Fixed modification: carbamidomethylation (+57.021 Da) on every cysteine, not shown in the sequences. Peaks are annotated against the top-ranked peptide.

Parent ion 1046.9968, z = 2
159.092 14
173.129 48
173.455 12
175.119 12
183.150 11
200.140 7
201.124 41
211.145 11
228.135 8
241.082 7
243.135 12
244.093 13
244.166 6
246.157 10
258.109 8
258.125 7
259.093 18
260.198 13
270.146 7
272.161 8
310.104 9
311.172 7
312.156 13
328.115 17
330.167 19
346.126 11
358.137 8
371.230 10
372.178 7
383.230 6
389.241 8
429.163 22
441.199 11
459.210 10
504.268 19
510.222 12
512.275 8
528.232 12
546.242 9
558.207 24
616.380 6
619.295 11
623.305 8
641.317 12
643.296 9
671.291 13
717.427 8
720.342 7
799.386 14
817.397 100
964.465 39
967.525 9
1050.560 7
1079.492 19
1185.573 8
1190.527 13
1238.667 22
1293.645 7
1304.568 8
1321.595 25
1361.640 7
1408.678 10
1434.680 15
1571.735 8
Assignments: y2 +LK = 260.198; y3 +E = 389.241; y4 +D = 504.268; y5 +D = 619.295; y6 +T = 720.342; y7 +P = 817.397; y8 +F = 964.465; y9 +D = 1079.492; y11 +NQ = 1321.595; y12 +L = 1434.680; b2 +SL = 201.124; b3 +E = 330.167; b4 +E = 459.210; b5 +S = 546.242; y3-H2O = 371.230; y7-H2O = 799.386; y10-NH3 = 1190.527; y11-NH3 = 1304.568; b3-H2O = 312.156; b4-H2O = 441.199; b5-H2O = 528.232; b6-H2O = 641.317; b14-H2O = 1571.735; a2 = 173.129; int. LN-CO = 200.140; int. LN = 228.135; int. EE-H2O = 241.082; int. LE = 243.135; int. QD = 244.093; int. EE = 259.093; int. EES-H2O = 328.115; int. EES = 346.126; int. NQD = 358.137; int. LEE = 372.178; int. PTDD = 429.163; int. PTDDE = 558.207; int. PTDDEL = 671.291
Peptide candidates:
1) SLEESLLNQDFPTDDELK, 0.99
Share of listed intensity explained: 72%; Cleavages seen: 14 of 17; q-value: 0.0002; Taxon: Fusobacterium nucleatum; Neutral mass: 2091.979 Da; Order not fixed by the main ion series: S1-L2, N8-Q9, L17-K18

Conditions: Sample from Fusobacterium nucleatum subsp. nucleatum ATCC 23726. Conditions of this sample: strain: ATCC 23726; material: cells; genome: NZ_CP028109.1. Protease: trypsin. Recorded with HCD fragmentation (instrument: Orbitrap Fusion).